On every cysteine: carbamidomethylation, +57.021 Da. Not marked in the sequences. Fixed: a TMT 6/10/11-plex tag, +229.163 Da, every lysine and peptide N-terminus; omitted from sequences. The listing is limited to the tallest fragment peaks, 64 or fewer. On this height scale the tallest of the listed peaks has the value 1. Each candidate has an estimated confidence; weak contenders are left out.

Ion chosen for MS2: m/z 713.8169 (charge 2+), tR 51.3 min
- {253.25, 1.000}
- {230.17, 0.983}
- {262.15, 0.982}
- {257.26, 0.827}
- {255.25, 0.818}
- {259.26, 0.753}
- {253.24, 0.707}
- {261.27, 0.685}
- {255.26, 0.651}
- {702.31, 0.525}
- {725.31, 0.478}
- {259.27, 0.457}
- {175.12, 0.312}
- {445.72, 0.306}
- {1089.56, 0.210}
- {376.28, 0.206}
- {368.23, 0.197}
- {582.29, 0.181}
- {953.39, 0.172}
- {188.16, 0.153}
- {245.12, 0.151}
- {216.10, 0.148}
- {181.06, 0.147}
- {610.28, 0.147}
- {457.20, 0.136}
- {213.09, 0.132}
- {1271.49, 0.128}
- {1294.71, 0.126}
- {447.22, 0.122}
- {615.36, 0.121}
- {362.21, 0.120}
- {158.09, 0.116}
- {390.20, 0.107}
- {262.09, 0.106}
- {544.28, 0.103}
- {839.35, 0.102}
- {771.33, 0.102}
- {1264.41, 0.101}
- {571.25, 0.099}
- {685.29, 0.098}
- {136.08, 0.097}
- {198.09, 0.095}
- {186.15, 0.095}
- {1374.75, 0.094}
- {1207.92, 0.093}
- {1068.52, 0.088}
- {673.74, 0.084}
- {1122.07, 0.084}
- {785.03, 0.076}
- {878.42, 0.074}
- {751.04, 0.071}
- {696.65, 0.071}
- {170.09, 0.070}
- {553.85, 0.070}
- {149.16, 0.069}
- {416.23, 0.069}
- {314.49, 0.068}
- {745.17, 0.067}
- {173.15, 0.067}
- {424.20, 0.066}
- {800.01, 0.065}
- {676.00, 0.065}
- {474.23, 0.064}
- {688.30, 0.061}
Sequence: CGYN(+0.98)NNPDSR
Reliability: 99%
Source protein: Sulfhydryl light chain (MGAL_10B060016, A0A8B6FY03) | Order not shown by the fragments: P7-D8
Explained peaks: 136.08 -> imm(Y) | 158.09 -> y1-NH3 | 175.12 -> y1 | 230.17 -> intact tag | 245.12 -> y2-NH3 | 262.15 -> y2 | 362.21 -> a1 | 390.20 -> b1 | 447.22 -> b2 | 457.20 -> y4-NH3 | 474.23 -> y4 | 571.25 -> y5-NH3 | 582.29 -> a3 | 610.28 -> b3 | 685.29 -> y6-NH3 | 702.31 -> y6 | 725.31 -> b4 | 839.35 -> b5 | 953.39 -> b6

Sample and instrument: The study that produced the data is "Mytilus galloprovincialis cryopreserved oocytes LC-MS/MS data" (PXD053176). The sample analysed here came from Mytilus galloprovincialis. Sample details: material: oocytes; multiplexed conditions: seawater control, DMSO 1.5 M, ethylene glycol 1.5 M, each cryoprotectant with flash freezing or monitored slow freezing; fraction: 1. The protease used was trypsin. Spectra from LTQ Orbitrap Elite.